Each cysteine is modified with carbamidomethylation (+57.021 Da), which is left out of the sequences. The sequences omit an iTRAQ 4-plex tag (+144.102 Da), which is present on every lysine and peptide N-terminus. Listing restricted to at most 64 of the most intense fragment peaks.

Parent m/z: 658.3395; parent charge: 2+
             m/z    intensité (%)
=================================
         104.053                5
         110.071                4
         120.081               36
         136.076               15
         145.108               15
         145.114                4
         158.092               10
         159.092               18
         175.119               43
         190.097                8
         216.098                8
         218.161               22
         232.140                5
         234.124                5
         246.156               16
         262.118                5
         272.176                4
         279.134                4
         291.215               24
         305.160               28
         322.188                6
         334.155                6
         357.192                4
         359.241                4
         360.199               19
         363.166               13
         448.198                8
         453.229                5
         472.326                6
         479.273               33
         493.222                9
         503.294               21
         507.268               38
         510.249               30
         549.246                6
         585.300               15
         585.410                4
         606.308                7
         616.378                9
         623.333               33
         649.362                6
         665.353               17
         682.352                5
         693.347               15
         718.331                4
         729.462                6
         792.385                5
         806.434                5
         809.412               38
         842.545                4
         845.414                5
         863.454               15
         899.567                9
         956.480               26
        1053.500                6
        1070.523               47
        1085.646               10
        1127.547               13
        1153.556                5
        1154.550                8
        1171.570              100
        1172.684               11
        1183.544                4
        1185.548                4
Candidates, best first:
1) TNFWIGMFR, 99%
Modified residues: only the fixed ones
Elemental formula: C60[13C]3H90N15[15N]O13S
Matched intensity: 62%
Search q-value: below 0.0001
Protein's organism: Mus musculus
Fragment ions:
- imm M, 104.053
- imm F, 120.081
- cleaved tag, 145.108
- y(1)-NH3, 158.092
- imm W, 159.092
- y(1), 175.119
- a(1), 218.161
- internal NF-CO, 234.124
- b(1), 246.156
- internal NF, 262.118
- y(2)-NH3, 305.160
- y(2), 322.188
- internal FW, 334.155
- internal WIG, 357.192
- b(2), 360.199
- internal NFW, 448.198
- y(3), 453.229
- a(3), 479.273
- y(4)-NH3, 493.222
- b(3), 507.268
- y(4), 510.249
- y(5)-NH3, 606.308
- y(5), 623.333
- a(4), 665.353
- b(4), 693.347
- y(6)-NH3, 792.385
- b(5), 806.434
- y(6), 809.412
- b(6), 863.454
- y(7), 956.480
- y(8)-NH3, 1053.500
- y(8), 1070.523

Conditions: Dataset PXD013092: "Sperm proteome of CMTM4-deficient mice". Sample species: Mus musculus. Experimental condition: material: sperm; itraq mix: Cmtm4 knockout and wild type. The sample was digested using trypsin. For these measurements the instrument was Q Exactive.